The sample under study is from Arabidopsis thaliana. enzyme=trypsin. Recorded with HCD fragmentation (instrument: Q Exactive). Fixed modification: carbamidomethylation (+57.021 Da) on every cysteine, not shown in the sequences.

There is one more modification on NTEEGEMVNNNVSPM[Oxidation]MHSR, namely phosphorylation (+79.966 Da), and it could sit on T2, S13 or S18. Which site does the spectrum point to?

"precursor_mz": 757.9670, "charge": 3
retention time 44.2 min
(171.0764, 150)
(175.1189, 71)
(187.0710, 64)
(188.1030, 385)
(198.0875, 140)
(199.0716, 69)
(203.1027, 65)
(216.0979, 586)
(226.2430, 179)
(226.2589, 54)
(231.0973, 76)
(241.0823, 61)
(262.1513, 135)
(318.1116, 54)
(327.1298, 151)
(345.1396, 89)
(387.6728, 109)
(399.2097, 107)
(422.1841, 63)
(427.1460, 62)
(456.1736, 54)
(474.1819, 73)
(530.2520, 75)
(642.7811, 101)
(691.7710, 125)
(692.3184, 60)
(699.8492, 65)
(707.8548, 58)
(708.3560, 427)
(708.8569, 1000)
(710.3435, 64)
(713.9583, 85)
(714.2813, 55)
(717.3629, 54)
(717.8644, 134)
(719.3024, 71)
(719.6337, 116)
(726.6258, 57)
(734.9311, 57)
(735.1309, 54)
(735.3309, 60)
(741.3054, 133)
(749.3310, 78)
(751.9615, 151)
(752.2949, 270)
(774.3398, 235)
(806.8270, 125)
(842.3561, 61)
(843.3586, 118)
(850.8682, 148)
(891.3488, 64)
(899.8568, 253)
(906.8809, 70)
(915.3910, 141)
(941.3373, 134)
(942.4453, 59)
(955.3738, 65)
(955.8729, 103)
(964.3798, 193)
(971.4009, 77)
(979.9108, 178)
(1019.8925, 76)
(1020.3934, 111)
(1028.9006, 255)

Ion evidence (y2 at 262.1513, y6 2+ at 387.6728 and y6 at 774.3398) fits S13, not S18. b2 at 216.0979, y15 2+ at 899.8568 and y17 2+ at 1028.9006: consistent with S13, not with T2. NTEEGEMVNNNVS[Phospho]PM[Oxidation]MHSR, with S13 as the site.

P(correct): 95%
Fragment annotation: 175.1189 is y1 +R | 262.1513 is y2 +S | 399.2097 is y3 +H | 530.2520 is y4 +M | 774.3398 is y6 +PM[Oxidation] | 387.6728 is y6 2+ | 941.3373 is y7 +S[Phospho] | 691.7710 is y11 2+ | 741.3054 is y12 2+ +V | 806.8270 is y13 2+ +M | 899.8568 is y15 2+ +GE | 964.3798 is y16 2+ +E | 1028.9006 is y17 2+ +E | 216.0979 is b2 +NT | 345.1396 is b3 +E | 474.1819 is b4 +E | 710.3435 is y6-CH4SO | 843.3586 is y7-H3PO4 | 422.1841 is y7-H3PO4 2+ | 642.7811 is y11-H3PO4 2+ | 692.3184 is y12-H3PO4 2+ | 850.8682 is y15-H3PO4 2+ | 891.3488 is y15-NH3 2+ | 915.3910 is y16-H3PO4 2+ | 955.3738 is y16-H2O 2+ | 955.8729 is y16-NH3 2+ | 979.9108 is y17-H3PO4 2+ | 1019.8925 is y17-H2O 2+ | 1020.3934 is y17-NH3 2+ | 198.0875 is b2-H2O | 199.0716 is b2-NH3 | 327.1298 is b3-H2O | 456.1736 is b4-H2O | 188.1030 is a2 | 751.9615 is precursor-H2O 3+ | 752.2949 is precursor-NH3 3+ | 187.0710 is int EG | 203.1027 is int TE-CO | 231.0973 is int TE | 318.1116 is int GEM